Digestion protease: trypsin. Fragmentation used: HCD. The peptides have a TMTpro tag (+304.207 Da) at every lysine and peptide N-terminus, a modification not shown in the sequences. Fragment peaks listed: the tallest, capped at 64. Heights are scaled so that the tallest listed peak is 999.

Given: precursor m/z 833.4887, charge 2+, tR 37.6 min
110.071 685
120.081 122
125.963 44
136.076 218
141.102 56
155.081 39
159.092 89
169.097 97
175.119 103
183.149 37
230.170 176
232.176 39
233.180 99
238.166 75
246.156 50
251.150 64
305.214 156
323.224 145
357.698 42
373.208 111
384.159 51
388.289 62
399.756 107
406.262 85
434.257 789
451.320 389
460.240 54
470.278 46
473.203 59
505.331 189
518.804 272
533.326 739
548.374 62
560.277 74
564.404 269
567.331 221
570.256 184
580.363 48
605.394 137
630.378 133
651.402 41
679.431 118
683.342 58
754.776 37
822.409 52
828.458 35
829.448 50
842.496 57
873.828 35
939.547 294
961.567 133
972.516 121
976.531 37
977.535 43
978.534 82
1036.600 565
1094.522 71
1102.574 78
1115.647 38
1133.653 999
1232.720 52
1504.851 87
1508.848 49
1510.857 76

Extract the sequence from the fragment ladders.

A neutral mass of 1664.963 Da follows from the precursor at m/z 833.4887 with charge 2+.

The y series goes from the C-terminus, and its starting value is water plus a proton (19.018):
y1 451.320: +432.302 = K(+304.21)
y2 564.404: +113.084 = L/I
y3 679.431: +115.027 = D
y4 842.496: +163.065 = Y
y5 939.547: +97.051 = P
y6 1036.600: +97.053 = P
y7 1133.653: +97.053 = P
y8 1232.720: +99.067 = V
From the last y ion to the whole peptide (MH+): 433.25 = E with the terminal +304.21

Start at 1.007 (a proton) and follow the b series from the N-terminus:
b1 434.257: +433.250 = E with the terminal +304.21
b2 533.326: +99.069 = V
b3 630.378: +97.052 = P
b 1102.574: +472.196 = a gap, left open
The gap from the last b ion to the whole peptide (MH+, less water) is 545.39, which corresponds to a gap consistent with K(+304.21) + L/I

The matched sequence, EVPPPYDIK, has a theoretical mass of 1664.963 Da. The ladders do not distinguish L from I.

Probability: 0.99
Annotated peaks: 136.076 -> Y immonium | 305.214 -> tag ion | 406.262 -> a1 | 434.257 -> b1 | 451.320 -> y1 | 470.278 -> y5 2+ | 473.203 -> int. PPYD | 505.331 -> a2 | 518.804 -> y6 2+ | 533.326 -> b2 | 564.404 -> y2 | 567.331 -> y7 2+ | 570.256 -> int. PPPYD | 630.378 -> b3 | 679.431 -> y3 | 683.342 -> int. PPPYDI | 842.496 -> y4 | 939.547 -> y5 | 1036.600 -> y6 | 1102.574 -> b7 | 1115.647 -> y7-H2O | 1133.653 -> y7 | 1232.720 -> y8